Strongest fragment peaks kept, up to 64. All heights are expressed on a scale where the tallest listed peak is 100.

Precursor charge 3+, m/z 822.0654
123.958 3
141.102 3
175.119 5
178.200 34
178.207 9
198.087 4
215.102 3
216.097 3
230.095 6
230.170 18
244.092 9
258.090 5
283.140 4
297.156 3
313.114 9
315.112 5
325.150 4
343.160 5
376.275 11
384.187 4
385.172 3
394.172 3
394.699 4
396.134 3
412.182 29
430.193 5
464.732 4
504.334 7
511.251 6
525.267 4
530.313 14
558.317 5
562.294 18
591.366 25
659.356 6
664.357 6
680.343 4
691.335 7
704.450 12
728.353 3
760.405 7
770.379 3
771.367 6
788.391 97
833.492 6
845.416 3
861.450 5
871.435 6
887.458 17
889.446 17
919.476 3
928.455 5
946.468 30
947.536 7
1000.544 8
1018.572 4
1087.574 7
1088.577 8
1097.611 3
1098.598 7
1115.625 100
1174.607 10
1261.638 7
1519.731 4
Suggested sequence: K[TMT6plex]GDEETGPC[Carbamidomethyl]SSSLVPEGTGATR [95%]
Modified residues: a TMT 6/10/11-plex tag on K1 and carbamidomethylation on C9 | Theoretical neutral mass: 2463.1750 Da | Precursor error: -0.3 ppm | Source protein: Lipopolysaccharide-responsive and beige-like anchor protein (Lrba, Q9ESE1) | Position in protein: 942-963 | Species: Mus musculus | Observed mass: 2463.174 Da
Assignments: {"y(1)": 175.119, "y(6)": 562.294, "y(7)": 691.335, "y(9)": 887.458, "y(10)": 1000.544, "y(11)": 1087.574, "y(12)": 1174.607, "y(13)": 1261.638, "b(3)": 530.313, "b(4)": 659.356, "b(5)": 788.391, "b(5)++": 394.699, "b(6)": 889.446, "b(7)": 946.468, "b(5)-NH3": 771.367, "b(6)-H2O": 871.435, "b(7)-H2O": 928.455, "b(7)-H2O++": 464.732, "a(5)": 760.405, "a(6)": 861.450, "GTG-H2O internal": 198.087, "GTG internal": 216.097, "GPC[Carbamidomethyl] internal": 315.112, "ETGP internal": 385.172, "cleaved tag": 230.170, "y(11) iso1": 1088.577}

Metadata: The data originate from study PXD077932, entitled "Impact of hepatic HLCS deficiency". The biological source of the sample is Mus musculus. Conditions of this sample: run type: fraction series; material: liver; genotype: Hlcs floxed; time: 24 h fasted; tmt mix: eGFP-injected control and iCre-injected Hlcs liver knockout; fraction: 5. Proteins were cut into peptides with trypsin. The fragmentation method was HCD, and the measurements were made on Orbitrap Fusion Lumos.